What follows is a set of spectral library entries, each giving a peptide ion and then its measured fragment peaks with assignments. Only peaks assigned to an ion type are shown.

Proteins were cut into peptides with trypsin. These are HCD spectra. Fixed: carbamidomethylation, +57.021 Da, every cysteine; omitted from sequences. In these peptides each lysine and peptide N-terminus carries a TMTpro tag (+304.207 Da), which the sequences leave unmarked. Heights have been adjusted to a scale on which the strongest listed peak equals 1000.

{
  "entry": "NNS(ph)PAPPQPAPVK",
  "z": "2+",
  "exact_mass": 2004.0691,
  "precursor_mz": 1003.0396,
  "masses": [1305.772,1260.657,1191.547,1190.543,1137.687,1093.571,1092.568,1041.638,1040.635,926.561,868.383,867.460,851.360,840.388,815.526,770.407,718.474,700.293,699.370,647.437,602.318,569.348,533.297,491.258,451.317,419.255,323.169,305.212],
  "heights": [83,53,71,61,855,131,123,173,142,127,409,38,47,161,751,514,72,52,114,1000,933,148,199,177,538,181,133,97],
  "annotation": ["y10","b10-H3PO4","b8 M+1","b8","y8","b8-H3PO4 M+1","b8-H3PO4","y7 M+1","y7","y6-NH3","b5","b6-H3PO4","b5-NH3","a5","y5","b5-H3PO4","y4","b3","b4-H3PO4","y3","b3-H3PO4","y8²⁺","b2","internal PAPPQ","y1","b1","internal PPQ","whole tag"]
}
Conf.: firm, 99%

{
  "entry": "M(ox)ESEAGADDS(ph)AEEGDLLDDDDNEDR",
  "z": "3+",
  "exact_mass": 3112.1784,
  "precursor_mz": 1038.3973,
  "masses": [1520.587,1503.578,1502.577,1391.546,1366.565,1334.525,1295.530,1226.508,1219.499,1162.511,1111.483,1106.416,1047.485,996.457,993.334,976.315,975.323,968.462,932.459,925.420,878.307,868.399,861.422,804.401,797.362,779.352,769.368,763.281,733.365,668.321,648.255,581.290,533.229,517.291,452.247,419.186,302.097,290.144,259.091,244.091,241.080,175.118],
  "heights": [129,73,68,353,113,112,83,83,340,65,296,703,164,492,1000,82,68,72,169,323,503,553,136,195,595,73,74,376,217,177,373,196,463,60,161,74,93,212,56,57,81,368],
  "annotation": ["y13","y13-H2O M+1","y13-H2O","y12","b11-H3PO4","y11","b10-H3PO4","b9","y10","b9-CH4SO","b8","y9","b8-CH4SO","b7","y8","y8-NH3","y8-H2O","a7","b7-CH4SO","b6","y7","b5","b6-CH4SO","b5-CH4SO","b4","b4-H2O","a4","y6","b4-CH4SO","b3","y5","b2","y4","b2-CH4SO","b1","y3","internal ADD","y2","internal EE","internal NE","internal EE-H2O","y1"]
}
Conf.: firm, 99%